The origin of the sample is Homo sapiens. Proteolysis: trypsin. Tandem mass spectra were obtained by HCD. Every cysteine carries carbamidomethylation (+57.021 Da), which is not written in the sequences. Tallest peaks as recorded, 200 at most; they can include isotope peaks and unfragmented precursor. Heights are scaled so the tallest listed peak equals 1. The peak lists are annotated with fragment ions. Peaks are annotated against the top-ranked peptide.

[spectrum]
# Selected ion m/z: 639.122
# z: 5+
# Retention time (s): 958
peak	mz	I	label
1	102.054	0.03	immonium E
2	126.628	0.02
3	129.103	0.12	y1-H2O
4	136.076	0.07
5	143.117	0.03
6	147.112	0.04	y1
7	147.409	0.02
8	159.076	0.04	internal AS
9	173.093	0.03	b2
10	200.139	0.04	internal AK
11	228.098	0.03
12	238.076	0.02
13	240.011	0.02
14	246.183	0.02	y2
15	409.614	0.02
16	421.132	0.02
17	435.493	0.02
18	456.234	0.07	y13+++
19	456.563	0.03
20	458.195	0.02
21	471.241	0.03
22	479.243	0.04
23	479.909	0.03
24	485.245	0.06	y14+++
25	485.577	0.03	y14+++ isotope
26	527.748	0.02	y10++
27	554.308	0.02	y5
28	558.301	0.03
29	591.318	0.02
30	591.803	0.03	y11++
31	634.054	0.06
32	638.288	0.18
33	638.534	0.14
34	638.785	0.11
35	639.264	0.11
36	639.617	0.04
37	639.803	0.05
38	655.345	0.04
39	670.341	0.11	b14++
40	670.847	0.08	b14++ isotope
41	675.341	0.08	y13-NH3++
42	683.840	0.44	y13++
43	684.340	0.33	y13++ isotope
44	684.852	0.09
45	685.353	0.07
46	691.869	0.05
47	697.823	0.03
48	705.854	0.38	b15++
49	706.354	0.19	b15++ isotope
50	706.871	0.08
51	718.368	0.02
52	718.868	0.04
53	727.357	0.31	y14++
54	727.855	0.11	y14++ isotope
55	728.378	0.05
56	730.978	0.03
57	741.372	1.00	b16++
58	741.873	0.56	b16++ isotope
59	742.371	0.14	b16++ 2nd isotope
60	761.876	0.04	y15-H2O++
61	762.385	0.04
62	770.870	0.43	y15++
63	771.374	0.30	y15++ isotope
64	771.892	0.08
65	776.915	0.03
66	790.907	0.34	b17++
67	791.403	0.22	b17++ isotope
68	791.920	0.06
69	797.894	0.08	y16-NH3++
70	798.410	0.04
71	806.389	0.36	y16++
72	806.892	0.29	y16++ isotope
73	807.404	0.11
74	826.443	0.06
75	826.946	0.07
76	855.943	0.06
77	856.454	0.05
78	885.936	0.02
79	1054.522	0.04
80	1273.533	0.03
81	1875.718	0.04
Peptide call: TAAKGEAAAERPGEAAVASSPSKAN[Deamidated]GQENGHVK
Estimated confidence: 70%
Competing matches: TAAKGEAAAERPGEAAVASSPSKANGQ[Deamidated]ENGHVK - 10%; TAAKGEAAAERPGEAAVASSPSKANGQEN[Deamidated]GHVK - 10%
Protein match: Myristoylated alanine-rich C-kinase substrate (MARCKS, P29966)
Residues: 8-40
Precursor neutral mass: 3190.574 Da